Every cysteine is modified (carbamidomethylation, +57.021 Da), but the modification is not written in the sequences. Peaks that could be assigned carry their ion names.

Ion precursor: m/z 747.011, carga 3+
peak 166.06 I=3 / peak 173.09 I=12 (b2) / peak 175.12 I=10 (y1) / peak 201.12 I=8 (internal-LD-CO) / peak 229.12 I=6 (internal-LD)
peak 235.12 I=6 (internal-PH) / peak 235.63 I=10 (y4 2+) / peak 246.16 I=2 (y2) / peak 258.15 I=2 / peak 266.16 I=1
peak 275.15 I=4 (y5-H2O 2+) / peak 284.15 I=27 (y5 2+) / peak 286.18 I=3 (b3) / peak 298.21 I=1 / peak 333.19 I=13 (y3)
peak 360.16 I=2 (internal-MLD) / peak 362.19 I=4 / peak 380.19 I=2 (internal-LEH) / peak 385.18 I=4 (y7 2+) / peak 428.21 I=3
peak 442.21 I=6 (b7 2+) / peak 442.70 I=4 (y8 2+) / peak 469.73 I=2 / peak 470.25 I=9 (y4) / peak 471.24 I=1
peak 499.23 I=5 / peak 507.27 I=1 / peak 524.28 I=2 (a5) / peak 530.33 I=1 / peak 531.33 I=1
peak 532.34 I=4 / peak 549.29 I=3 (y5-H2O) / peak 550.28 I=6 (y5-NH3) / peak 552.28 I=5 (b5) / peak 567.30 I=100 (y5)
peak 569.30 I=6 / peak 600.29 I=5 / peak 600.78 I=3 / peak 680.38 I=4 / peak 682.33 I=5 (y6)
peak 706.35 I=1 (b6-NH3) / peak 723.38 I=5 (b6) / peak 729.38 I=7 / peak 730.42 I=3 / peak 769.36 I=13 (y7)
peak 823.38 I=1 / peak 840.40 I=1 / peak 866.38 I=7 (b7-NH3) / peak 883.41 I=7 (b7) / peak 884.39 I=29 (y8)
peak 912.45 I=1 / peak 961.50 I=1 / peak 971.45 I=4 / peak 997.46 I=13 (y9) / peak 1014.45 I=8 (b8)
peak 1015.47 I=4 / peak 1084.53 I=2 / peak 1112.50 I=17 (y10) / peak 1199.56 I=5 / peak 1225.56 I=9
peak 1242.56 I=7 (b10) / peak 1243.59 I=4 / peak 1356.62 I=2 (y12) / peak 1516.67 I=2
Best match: TALEHK(carb)CMLDIDSDPHSAR
Confidence in the match: 90%
Modifications: carbamylation on K6 | Calculated mass: 2238.0158 Da | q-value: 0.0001 | Source protein: Pyruvate kinase (DPMN_181123, A0A9D4I507) | Protein's organism: Dreissena polymorpha | Stretches of unproven order: T1-A2, E4-H5

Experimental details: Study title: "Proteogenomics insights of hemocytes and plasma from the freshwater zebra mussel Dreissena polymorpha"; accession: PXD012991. Taxonomy: Dreissena polymorpha. Protease for the digest: trypsin. MS used: Q Exactive.